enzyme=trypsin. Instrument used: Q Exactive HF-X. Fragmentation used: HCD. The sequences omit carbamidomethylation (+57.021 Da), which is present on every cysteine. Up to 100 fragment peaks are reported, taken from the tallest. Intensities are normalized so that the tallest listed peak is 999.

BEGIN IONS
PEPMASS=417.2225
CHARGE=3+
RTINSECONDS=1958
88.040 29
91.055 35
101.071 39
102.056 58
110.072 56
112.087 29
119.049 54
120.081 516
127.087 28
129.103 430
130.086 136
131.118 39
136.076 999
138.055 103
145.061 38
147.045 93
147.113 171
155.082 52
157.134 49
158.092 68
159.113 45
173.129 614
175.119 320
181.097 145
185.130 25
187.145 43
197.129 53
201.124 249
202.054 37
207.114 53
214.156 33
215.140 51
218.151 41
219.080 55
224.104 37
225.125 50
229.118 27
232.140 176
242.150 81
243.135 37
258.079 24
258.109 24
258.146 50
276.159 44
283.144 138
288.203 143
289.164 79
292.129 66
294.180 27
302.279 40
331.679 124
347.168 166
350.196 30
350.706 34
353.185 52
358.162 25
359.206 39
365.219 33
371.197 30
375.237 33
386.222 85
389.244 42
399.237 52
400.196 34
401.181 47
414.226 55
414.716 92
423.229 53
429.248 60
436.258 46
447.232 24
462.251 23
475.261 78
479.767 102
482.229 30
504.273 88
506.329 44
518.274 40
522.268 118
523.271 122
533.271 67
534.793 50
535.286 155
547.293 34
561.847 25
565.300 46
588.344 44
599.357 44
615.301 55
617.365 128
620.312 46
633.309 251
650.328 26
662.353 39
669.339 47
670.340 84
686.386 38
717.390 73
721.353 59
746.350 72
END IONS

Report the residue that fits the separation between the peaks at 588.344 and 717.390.
The separation is 129.046, consistent with glutamate (E) at residue mass 129.043.

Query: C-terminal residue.
R, arginine.

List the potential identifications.
YQLQEIKN(+0.98)GR, 0.99

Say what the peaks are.
immonium Y 136.076; y1 175.119; y2 232.140; y3 347.168; y9-17^2 535.286; y8^2 479.767; y7-17^2 414.716; y4 475.261; y6 717.390; y1-17 158.092; b4 533.271; b2 292.129; immonium E 102.056; y7-18^2 414.226; y7^2 423.229; y9-18^2 534.793; y5 588.344; immonium Q 101.071; y6-18^2 350.196; immonium R-17 112.087

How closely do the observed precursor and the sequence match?
Calculated m/z: 417.2227; error: -0.5 ppm.

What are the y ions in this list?
y1, y2, y3, y4, y5, y6, y7 and y8.

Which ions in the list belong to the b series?
b2 and b4.